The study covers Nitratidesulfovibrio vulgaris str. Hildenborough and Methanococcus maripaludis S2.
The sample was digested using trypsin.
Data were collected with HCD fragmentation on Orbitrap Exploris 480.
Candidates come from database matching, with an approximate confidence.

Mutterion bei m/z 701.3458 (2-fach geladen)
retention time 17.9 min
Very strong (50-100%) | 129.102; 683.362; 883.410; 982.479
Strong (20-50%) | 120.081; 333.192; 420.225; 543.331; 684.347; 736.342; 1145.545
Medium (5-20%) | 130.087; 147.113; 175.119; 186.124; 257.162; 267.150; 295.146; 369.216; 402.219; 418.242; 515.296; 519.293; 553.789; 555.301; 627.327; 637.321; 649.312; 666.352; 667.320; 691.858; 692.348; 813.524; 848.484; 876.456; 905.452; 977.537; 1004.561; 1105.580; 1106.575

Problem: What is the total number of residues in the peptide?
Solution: 13 residues in total.

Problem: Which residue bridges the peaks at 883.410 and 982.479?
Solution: Peak-to-peak difference 99.069; matches valine (V), residue mass 99.068.

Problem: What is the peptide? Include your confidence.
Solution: {"AGKYVFSNASAMR": "90%"}

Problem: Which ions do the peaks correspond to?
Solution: imm F (120.081), y1 (175.119), internal-GK (186.124), b3 (257.162), b4 (420.225), b5 (519.293), y11^2 (637.321), y6 (649.312), precursor-H2O^2 (692.348), y7 (736.342), y8 (883.410), y9 (982.479), y10 (1145.545)

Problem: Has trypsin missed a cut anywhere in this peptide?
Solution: Cleavage was missed after K3, for a total of 1.

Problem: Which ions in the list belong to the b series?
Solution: b3, b4 and b5.

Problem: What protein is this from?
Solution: Aspartate-semialdehyde dehydrogenase (asd, Q6LXG0, Methanococcus maripaludis), residues 100 to 112.